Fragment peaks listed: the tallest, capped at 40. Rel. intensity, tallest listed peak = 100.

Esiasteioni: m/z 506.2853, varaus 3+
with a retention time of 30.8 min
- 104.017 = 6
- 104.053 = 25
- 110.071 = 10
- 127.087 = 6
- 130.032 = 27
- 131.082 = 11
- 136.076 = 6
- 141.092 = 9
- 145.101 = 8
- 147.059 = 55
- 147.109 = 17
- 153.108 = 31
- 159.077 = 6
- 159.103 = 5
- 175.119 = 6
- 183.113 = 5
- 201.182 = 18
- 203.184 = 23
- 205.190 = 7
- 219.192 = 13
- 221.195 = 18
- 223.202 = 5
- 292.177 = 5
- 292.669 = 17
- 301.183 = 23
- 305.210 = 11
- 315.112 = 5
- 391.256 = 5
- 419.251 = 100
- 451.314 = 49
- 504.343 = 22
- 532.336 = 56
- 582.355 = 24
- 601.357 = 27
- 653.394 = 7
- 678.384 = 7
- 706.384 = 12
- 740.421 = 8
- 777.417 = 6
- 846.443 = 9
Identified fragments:
  419.251 b1
  532.336 b2
  451.314 y1
  104.053 imm(M)
  582.355 y2
  504.343 a2
  706.384 b3
  305.210 tag ion
  131.082 internal-AS-28
  846.443 b5-18
  740.421 y4
  653.394 y3
  678.384 a3
  777.417 b4
  159.077 internal-AS
  391.256 a1
First choice: [iTRAQ8plex]-NLC[Propionamide]ASAMK[iTRAQ8plex]
How sure: high, 90%
Modified residues: an iTRAQ 8-plex tag on the N-terminus, propionamide on C3 and an iTRAQ 8-plex tag on K8
Chemical formula: C50[13C]14H113N17[15N]2O18S2
Monoisotopic mass: 1515.8363 Da
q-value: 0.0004
Observed mass: 1515.834 Da
Residues the ladder does not order: none

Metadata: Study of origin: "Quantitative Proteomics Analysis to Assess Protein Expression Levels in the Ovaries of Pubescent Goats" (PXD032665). organism=Capra hircus. Protease for the digest: trypsin. Spectrometer: Q Exactive HF.